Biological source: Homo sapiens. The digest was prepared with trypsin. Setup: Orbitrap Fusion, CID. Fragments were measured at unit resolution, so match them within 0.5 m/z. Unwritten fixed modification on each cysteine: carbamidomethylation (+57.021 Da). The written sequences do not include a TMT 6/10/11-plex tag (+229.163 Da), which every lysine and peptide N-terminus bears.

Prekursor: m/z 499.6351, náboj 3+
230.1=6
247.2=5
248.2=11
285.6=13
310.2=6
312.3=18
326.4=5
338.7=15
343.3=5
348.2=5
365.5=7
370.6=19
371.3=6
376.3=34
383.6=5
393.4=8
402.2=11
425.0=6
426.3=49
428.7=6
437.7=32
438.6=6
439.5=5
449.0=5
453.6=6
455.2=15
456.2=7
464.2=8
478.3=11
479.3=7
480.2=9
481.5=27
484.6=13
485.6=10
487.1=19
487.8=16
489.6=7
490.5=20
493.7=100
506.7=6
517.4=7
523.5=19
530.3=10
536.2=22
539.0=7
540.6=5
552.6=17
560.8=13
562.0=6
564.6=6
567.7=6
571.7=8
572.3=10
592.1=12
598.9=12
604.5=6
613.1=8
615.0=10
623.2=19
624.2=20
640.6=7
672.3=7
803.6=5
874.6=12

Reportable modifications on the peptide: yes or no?
No.

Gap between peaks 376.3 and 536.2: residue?
A difference of 159.9 is observed; it matches cysteine (C) with carbamidomethylation, residue mass 160.0.

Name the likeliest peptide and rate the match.
FILSLASCK (confident)

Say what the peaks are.
mz,ion
312.3,y3++
376.3,y1
402.2,b5++
437.7,b6++
481.5,b7++
493.7,p-H2O+++
536.2,y2
560.8,y8++
623.2,y3
803.6,b5
874.6,b6

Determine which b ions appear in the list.
b5, b6 and b7.